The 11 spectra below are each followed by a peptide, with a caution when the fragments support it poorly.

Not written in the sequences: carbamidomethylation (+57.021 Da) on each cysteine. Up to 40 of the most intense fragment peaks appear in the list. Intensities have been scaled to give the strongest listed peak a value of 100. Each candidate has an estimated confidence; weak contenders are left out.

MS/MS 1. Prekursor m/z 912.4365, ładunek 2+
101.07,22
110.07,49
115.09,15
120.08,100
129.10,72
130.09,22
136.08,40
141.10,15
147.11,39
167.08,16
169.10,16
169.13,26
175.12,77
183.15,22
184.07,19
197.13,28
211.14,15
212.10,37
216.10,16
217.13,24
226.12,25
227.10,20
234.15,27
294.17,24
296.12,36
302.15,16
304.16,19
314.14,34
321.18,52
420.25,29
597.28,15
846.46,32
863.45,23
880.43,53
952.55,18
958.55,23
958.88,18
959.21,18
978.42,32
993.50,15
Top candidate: HRS[+79.9663]FQEIPESIVSSK [99%]
Error: -1.7 ppm | Organism: Neurospora crassa | Neutral mass: 1822.858 Da
Peaks accounted for:
101.07,22 "imm. Q"
110.07,49 "imm. H"
115.09,15 "none"
120.08,100 "imm. F"
129.10,72 "y1-H2O"
130.09,22 "y1-NH3"
136.08,40 "none"
141.10,15 "none"
147.11,39 "y1"
167.08,16 "none"
169.10,16 "none"
169.13,26 "none"
175.12,77 "none"
183.15,22 "int(IP-CO)"
184.07,19 "none"
197.13,28 "none"
211.14,15 "int(IP)"
212.10,37 "none"
216.10,16 "none"
217.13,24 "none"
226.12,25 "none"
227.10,20 "int(PE)"
234.15,27 "y2"
294.17,24 "b2"
296.12,36 "int(PES-H2O)"
302.15,16 "none"
304.16,19 "none"
314.14,34 "int(PES)"
321.18,52 "y3"
420.25,29 "y4"
597.28,15 "b10-H3PO4^2"
846.46,32 "y8"
863.45,23 "precursor-H3PO4^2"
880.43,53 "none"
952.55,18 "none"
958.55,23 "none"
958.88,18 "none"
959.21,18 "none"
978.42,32 "b7"
993.50,15 "none"

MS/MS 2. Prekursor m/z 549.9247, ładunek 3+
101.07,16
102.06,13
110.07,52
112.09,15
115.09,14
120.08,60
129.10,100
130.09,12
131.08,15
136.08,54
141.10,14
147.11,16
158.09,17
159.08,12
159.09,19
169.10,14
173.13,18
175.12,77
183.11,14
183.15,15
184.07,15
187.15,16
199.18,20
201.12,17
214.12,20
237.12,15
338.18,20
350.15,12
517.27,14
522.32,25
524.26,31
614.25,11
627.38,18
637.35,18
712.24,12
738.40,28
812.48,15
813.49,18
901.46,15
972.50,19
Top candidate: TYT[+79.9663]HEVVTLWYR [65%]; else T[+79.9663]YTHEVVTLWYR [25%]; else TY[+79.9663]THEVVTLWYR [10%]
These differ only in where the modification sits.
Organism: Neurospora crassa | Neutral mass: 1646.752 Da
Peaks accounted for, assuming the first:
101.07,16 "none"
102.06,13 "imm. E"
110.07,52 "imm. H"
112.09,15 "imm. R-NH3"
115.09,14 "none"
120.08,60 "none"
129.10,100 "none"
130.09,12 "none"
131.08,15 "none"
136.08,54 "imm. Y"
141.10,14 "none"
147.11,16 "none"
158.09,17 "y1-NH3"
159.08,12 "none"
159.09,19 "imm. W"
169.10,14 "none"
173.13,18 "none"
175.12,77 "y1"
183.11,14 "none"
183.15,15 "none"
184.07,15 "none"
187.15,16 "none"
199.18,20 "none"
201.12,17 "none"
214.12,20 "none"
237.12,15 "a2"
338.18,20 "y2"
350.15,12 "none"
517.27,14 "precursor-H3PO4^3"
522.32,25 "none"
524.26,31 "y3"
614.25,11 "none"
627.38,18 "none"
637.35,18 "y4"
712.24,12 "b5"
738.40,28 "y5"
812.48,15 "none"
813.49,18 "none"
901.46,15 "none"
972.50,19 "none"

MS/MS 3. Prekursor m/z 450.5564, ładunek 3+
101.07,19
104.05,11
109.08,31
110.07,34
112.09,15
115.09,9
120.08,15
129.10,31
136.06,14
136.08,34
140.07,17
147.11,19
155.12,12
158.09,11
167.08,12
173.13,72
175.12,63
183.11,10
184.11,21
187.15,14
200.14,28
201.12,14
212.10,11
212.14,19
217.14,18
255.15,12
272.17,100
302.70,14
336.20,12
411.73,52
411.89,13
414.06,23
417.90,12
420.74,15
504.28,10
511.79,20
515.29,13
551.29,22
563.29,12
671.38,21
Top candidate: QTSLPVRES[+79.9663]PR [90%]
Error: -2.0 ppm | Organism: Neurospora crassa | Neutral mass: 1348.647 Da
Peaks accounted for:
101.07,19 "a1"
104.05,11 "none"
109.08,31 "none"
110.07,34 "none"
112.09,15 "imm. R-NH3"
115.09,9 "none"
120.08,15 "none"
129.10,31 "none"
136.06,14 "none"
136.08,34 "none"
140.07,17 "none"
147.11,19 "none"
155.12,12 "none"
158.09,11 "y1-NH3"
167.08,12 "none"
173.13,72 "none"
175.12,63 "y1"
183.11,10 "none"
184.11,21 "none"
187.15,14 "none"
200.14,28 "none"
201.12,14 "none"
212.10,11 "b2-H2O"
212.14,19 "none"
217.14,18 "none"
255.15,12 "y2-NH3"
272.17,100 "y2"
302.70,14 "none"
336.20,12 "none"
411.73,52 "y7-H3PO4^2"
411.89,13 "none"
414.06,23 "none"
417.90,12 "precursor-H3PO4^3"
420.74,15 "none"
504.28,10 "none"
511.79,20 "y9-H3PO4^2"
515.29,13 "none"
551.29,22 "none"
563.29,12 "none"
671.38,21 "none"

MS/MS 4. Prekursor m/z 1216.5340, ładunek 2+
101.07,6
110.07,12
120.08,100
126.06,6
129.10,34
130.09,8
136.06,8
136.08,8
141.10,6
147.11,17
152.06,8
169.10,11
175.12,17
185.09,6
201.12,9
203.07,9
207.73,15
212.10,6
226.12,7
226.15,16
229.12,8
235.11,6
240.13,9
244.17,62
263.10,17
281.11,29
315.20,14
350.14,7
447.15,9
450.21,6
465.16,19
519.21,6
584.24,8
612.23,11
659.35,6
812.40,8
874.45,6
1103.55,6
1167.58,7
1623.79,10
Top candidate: SDFDFVPSHQATQSQGS[+79.9663]FAAPK [85%]; else SDFDFVPSHQATQS[+79.9663]QGSFAAPK [15%]
These differ only in where the modification sits.
Error: +2.2 ppm | Organism: Neurospora crassa | Neutral mass: 2431.053 Da
Peaks accounted for, assuming the first:
101.07,6 "imm. Q"
110.07,12 "imm. H"
120.08,100 "imm. F"
126.06,6 "none"
129.10,34 "y1-H2O"
130.09,8 "y1-NH3"
136.06,8 "none"
136.08,8 "none"
141.10,6 "int(AP-CO)"
147.11,17 "y1"
152.06,8 "none"
169.10,11 "int(AP)"
175.12,17 "none"
185.09,6 "int(PS)"
201.12,9 "none"
203.07,9 "b2"
207.73,15 "none"
212.10,6 "none"
226.12,7 "none"
226.15,16 "y2-H2O"
229.12,8 "none"
235.11,6 "int(DF-CO)"
240.13,9 "int(AAP)"
244.17,62 "y2"
263.10,17 "int(DF)"
281.11,29 "none"
315.20,14 "y3"
350.14,7 "b3"
447.15,9 "b4-H2O"
450.21,6 "int(PSHQ)"
465.16,19 "b4"
519.21,6 "none"
584.24,8 "a5"
612.23,11 "b5"
659.35,6 "y7-H3PO4"
812.40,8 "y16-H3PO4^2"
874.45,6 "y9-H3PO4"
1103.55,6 "y11-H3PO4"
1167.58,7 "none"
1623.79,10 "y16-H3PO4"

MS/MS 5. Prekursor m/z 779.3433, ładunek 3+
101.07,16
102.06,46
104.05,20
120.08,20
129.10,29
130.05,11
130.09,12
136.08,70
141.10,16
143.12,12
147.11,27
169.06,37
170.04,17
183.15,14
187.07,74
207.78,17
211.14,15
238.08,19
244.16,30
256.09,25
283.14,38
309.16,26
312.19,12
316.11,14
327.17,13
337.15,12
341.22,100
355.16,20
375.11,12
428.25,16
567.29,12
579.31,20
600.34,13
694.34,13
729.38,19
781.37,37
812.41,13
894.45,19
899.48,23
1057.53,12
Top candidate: EGS[+79.9663]VPANINGEMYISDGDFIK [85%]; else none of these [15%]
Error: +0.1 ppm | Organism: Neurospora crassa | Neutral mass: 2335.008 Da
Peaks accounted for:
101.07,16 "none"
102.06,46 "a1"
104.05,20 "imm. M"
120.08,20 "imm. F"
129.10,29 "y1-H2O"
130.05,11 "none"
130.09,12 "y1-NH3"
136.08,70 "imm. Y"
141.10,16 "none"
143.12,12 "none"
147.11,27 "y1"
169.06,37 "b2-H2O"
170.04,17 "none"
183.15,14 "none"
187.07,74 "b2"
207.78,17 "none"
211.14,15 "none"
238.08,19 "none"
244.16,30 "none"
256.09,25 "b3-H3PO4"
283.14,38 "int(PAN)"
309.16,26 "none"
312.19,12 "none"
316.11,14 "none"
327.17,13 "none"
337.15,12 "none"
341.22,100 "none"
355.16,20 "b4-H3PO4"
375.11,12 "int(SDGD)"
428.25,16 "none"
567.29,12 "int(PANING)"
579.31,20 "y5"
600.34,13 "none"
694.34,13 "y6"
729.38,19 "none"
781.37,37 "y7"
812.41,13 "none"
894.45,19 "y8"
899.48,23 "none"
1057.53,12 "y9"

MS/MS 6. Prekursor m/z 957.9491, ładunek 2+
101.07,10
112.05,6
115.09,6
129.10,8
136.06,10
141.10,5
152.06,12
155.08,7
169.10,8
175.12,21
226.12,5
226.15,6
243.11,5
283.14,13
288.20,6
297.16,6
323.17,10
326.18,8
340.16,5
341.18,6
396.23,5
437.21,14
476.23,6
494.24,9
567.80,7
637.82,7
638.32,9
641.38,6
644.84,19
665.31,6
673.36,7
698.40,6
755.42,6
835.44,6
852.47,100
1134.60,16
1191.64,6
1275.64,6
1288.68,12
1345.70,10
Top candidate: ASLS[+79.9663]MGPGPGQPGGPQQIR [75%]; else AS[+79.9663]LSMGPGPGQPGGPQQIR [25%]
These differ only in where the modification sits.
Organism: Neurospora crassa | Neutral mass: 1913.884 Da
Peaks accounted for, assuming the first:
101.07,10 "imm. Q"
112.05,6 "none"
115.09,6 "none"
129.10,8 "none"
136.06,10 "none"
141.10,5 "none"
152.06,12 "none"
155.08,7 "int(GP)"
169.10,8 "none"
175.12,21 "y1"
226.12,5 "int(QP)"
226.15,6 "none"
243.11,5 "none"
283.14,13 "int(PGQ)"
288.20,6 "y2"
297.16,6 "none"
323.17,10 "none"
326.18,8 "none"
340.16,5 "int(GPGQ)"
341.18,6 "b4-H3PO4"
396.23,5 "none"
437.21,14 "int(PGPGQ)"
476.23,6 "none"
494.24,9 "int(PGQPGG)"
567.80,7 "y11^2"
637.82,7 "none"
638.32,9 "none"
641.38,6 "y5"
644.84,19 "y13^2"
665.31,6 "none"
673.36,7 "y14^2"
698.40,6 "y6"
755.42,6 "y7"
835.44,6 "y8-NH3"
852.47,100 "y8"
1134.60,16 "y11"
1191.64,6 "y12"
1275.64,6 "none"
1288.68,12 "y13"
1345.70,10 "y14"

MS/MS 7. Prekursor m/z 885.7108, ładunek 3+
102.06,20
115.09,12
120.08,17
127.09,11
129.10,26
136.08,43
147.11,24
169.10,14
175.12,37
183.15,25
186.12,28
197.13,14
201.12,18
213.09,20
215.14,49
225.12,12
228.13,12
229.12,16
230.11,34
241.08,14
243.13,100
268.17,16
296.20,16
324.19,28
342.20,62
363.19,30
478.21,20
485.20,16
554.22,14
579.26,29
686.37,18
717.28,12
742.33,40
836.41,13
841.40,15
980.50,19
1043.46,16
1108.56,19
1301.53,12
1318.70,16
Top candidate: ELVVPDTGNS[+79.9663]YVEESDVYTDSEK [40%]; else ELVVPDTGNSY[+79.9663]VEESDVYTDSEK [30%]; else ELVVPDT[+79.9663]GNSYVEESDVYTDSEK [20%]
These differ only in where the modification sits.
Organism: Neurospora crassa | Neutral mass: 2654.111 Da
Peaks accounted for, assuming the first:
102.06,20 "a1"
115.09,12 "none"
120.08,17 "none"
127.09,11 "none"
129.10,26 "y1-H2O"
136.08,43 "imm. Y"
147.11,24 "y1"
169.10,14 "none"
175.12,37 "none"
183.15,25 "none"
186.12,28 "none"
197.13,14 "int(VP)"
201.12,18 "int(VE-CO)"
213.09,20 "int(PD)"
215.14,49 "a2"
225.12,12 "b2-H2O"
228.13,12 "none"
229.12,16 "int(VE)"
230.11,34 "none"
241.08,14 "none"
243.13,100 "b2"
268.17,16 "none"
296.20,16 "int(VVP)"
324.19,28 "b3-H2O"
342.20,62 "b3"
363.19,30 "y3"
478.21,20 "y4"
485.20,16 "int(PDTGN)"
554.22,14 "none"
579.26,29 "y5"
686.37,18 "none"
717.28,12 "none"
742.33,40 "y6"
836.41,13 "none"
841.40,15 "y7"
980.50,19 "none"
1043.46,16 "y9"
1108.56,19 "none"
1301.53,12 "y11"
1318.70,16 "none"

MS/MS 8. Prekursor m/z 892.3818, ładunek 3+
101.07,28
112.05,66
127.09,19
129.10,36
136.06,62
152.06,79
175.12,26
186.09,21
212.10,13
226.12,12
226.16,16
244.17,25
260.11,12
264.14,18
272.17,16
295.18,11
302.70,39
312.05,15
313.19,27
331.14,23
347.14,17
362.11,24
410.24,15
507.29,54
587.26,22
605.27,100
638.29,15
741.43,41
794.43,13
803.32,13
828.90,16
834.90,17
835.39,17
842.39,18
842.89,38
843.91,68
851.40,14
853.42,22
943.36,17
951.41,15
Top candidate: AMQM[+15.9949]GGPGGPPGGGSGQGQVTNMPPS[+79.9663]PK [45%]; else AM[+15.9949]QMGGPGGPPGGGSGQGQVTNMPPS[+79.9663]PK [40%]
These differ only in where the modification sits.
Organism: Neurospora crassa | Neutral mass: 2674.124 Da
Peaks accounted for, assuming the first:
101.07,28 "imm. Q"
112.05,66 "none"
127.09,19 "none"
129.10,36 "y1-H2O"
136.06,62 "none"
152.06,79 "none"
175.12,26 "none"
186.09,21 "none"
212.10,13 "int(GGP)"
226.12,12 "none"
226.16,16 "y2-H2O"
244.17,25 "y2"
260.11,12 "none"
264.14,18 "none"
272.17,16 "none"
295.18,11 "none"
302.70,39 "none"
312.05,15 "none"
313.19,27 "y3-H3PO4"
331.14,23 "b3"
347.14,17 "int(TNM)"
362.11,24 "int(PPS[+79.9663])"
410.24,15 "y4-H3PO4"
507.29,54 "y5-H3PO4"
587.26,22 "y5-H2O"
605.27,100 "y5"
638.29,15 "none"
741.43,41 "none"
794.43,13 "none"
803.32,13 "b9"
828.90,16 "none"
834.90,17 "none"
835.39,17 "none"
842.39,18 "none"
842.89,38 "none"
843.91,68 "none"
851.40,14 "none"
853.42,22 "y8-H3PO4"
943.36,17 "none"
951.41,15 "y8"

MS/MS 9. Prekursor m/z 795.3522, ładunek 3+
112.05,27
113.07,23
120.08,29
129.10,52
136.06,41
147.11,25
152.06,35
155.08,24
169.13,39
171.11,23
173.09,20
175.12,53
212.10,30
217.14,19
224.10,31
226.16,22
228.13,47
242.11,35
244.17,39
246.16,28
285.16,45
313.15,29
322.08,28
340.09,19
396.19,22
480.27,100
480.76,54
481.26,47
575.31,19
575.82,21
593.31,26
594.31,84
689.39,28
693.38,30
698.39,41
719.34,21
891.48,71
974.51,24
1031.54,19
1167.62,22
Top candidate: S[+79.9663]ATATSFAIGNGPAS[+79.9663]PTVNPHAR [75%]; else SAT[+79.9663]ATSFAIGNGPAS[+79.9663]PTVNPHAR [15%]
These differ only in where the modification sits.
Organism: Neurospora crassa | Neutral mass: 2383.035 Da
Peaks accounted for, assuming the first:
112.05,27 "none"
113.07,23 "none"
120.08,29 "imm. F"
129.10,52 "none"
136.06,41 "none"
147.11,25 "none"
152.06,35 "none"
155.08,24 "int(GP)"
169.13,39 "none"
171.11,23 "int(IG)"
173.09,20 "int(AT)"
175.12,53 "y1"
212.10,30 "int(NP)"
217.14,19 "none"
224.10,31 "none"
226.16,22 "none"
228.13,47 "none"
242.11,35 "b3-H3PO4"
244.17,39 "none"
246.16,28 "y2"
285.16,45 "int(IGN)"
313.15,29 "b4-H3PO4"
322.08,28 "b3-H2O"
340.09,19 "b3"
396.19,22 "none"
480.27,100 "y4"
480.76,54 "y9-H3PO4^2"
481.26,47 "none"
575.31,19 "none"
575.82,21 "none"
593.31,26 "y12-H3PO4^2"
594.31,84 "y5"
689.39,28 "none"
693.38,30 "y6"
698.39,41 "none"
719.34,21 "b8-H3PO4"
891.48,71 "y8"
974.51,24 "none"
1031.54,19 "y10-H3PO4"
1167.62,22 "none"

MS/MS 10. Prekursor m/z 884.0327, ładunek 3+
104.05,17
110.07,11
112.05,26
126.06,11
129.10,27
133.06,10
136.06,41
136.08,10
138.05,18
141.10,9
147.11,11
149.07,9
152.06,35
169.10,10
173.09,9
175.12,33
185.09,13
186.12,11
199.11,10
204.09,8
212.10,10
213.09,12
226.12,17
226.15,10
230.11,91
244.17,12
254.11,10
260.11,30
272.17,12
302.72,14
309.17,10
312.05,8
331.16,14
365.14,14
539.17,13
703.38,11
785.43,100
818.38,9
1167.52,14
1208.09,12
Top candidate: [+42.0106]-SSTTATTTTTTTHNNMT[+79.9663]DEELDR [35%]; else [+42.0106]-S[+79.9663]STTATTTTTTTHNNMTDEELDR [5%]; else none of these [60%]
These differ only in where the modification sits.
Neutral mass: 2649.076 Da
Peaks accounted for, assuming the first:
104.05,17 "imm. M"
110.07,11 "imm. H"
112.05,26 "none"
126.06,11 "none"
129.10,27 "none"
133.06,10 "none"
136.06,41 "none"
136.08,10 "none"
138.05,18 "none"
141.10,9 "none"
147.11,11 "none"
149.07,9 "none"
152.06,35 "none"
169.10,10 "none"
173.09,9 "none"
175.12,33 "y1"
185.09,13 "none"
186.12,11 "none"
199.11,10 "none"
204.09,8 "none"
212.10,10 "none"
213.09,12 "none"
226.12,17 "none"
226.15,10 "none"
230.11,91 "none"
244.17,12 "none"
254.11,10 "none"
260.11,30 "none"
272.17,12 "none"
302.72,14 "none"
309.17,10 "none"
312.05,8 "none"
331.16,14 "y5^2"
365.14,14 "none"
539.17,13 "none"
703.38,11 "none"
785.43,100 "none"
818.38,9 "none"
1167.52,14 "none"
1208.09,12 "none"

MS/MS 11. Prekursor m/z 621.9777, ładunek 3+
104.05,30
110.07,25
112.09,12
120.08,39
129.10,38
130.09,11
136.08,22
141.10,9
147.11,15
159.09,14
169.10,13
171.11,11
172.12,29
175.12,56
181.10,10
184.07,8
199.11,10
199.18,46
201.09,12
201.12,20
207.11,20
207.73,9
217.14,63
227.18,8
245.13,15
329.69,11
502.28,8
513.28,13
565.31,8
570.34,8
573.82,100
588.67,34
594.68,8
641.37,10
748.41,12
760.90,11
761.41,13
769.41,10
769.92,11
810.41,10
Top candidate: MLAEASDPAYLEEIRR [60%]; else none of these [40%]
Neutral mass: 1862.911 Da
Peaks accounted for:
104.05,30 "imm. M"
110.07,25 "none"
112.09,12 "imm. R-NH3"
120.08,39 "none"
129.10,38 "none"
130.09,11 "none"
136.08,22 "imm. Y"
141.10,9 "none"
147.11,15 "none"
159.09,14 "none"
169.10,13 "none"
171.11,11 "none"
172.12,29 "none"
175.12,56 "y1"
181.10,10 "none"
184.07,8 "none"
199.11,10 "none"
199.18,46 "none"
201.09,12 "none"
201.12,20 "none"
207.11,20 "none"
207.73,9 "none"
217.14,63 "a2"
227.18,8 "none"
245.13,15 "b2"
329.69,11 "none"
502.28,8 "none"
513.28,13 "none"
565.31,8 "y9-NH3^2"
570.34,8 "none"
573.82,100 "y9^2"
588.67,34 "none"
594.68,8 "none"
641.37,10 "none"
748.41,12 "none"
760.90,11 "none"
761.41,13 "none"
769.41,10 "none"
769.92,11 "none"
810.41,10 "y14^2"

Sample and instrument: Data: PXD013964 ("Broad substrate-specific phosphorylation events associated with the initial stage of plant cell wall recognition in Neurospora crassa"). The sample is from Neurospora crassa. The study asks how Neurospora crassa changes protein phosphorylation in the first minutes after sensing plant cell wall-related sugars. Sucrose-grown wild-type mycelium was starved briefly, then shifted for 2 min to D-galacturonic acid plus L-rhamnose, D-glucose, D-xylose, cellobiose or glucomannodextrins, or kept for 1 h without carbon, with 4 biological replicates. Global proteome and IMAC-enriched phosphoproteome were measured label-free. The proteins had been digested by trypsin. Note that the instrument was Q Exactive.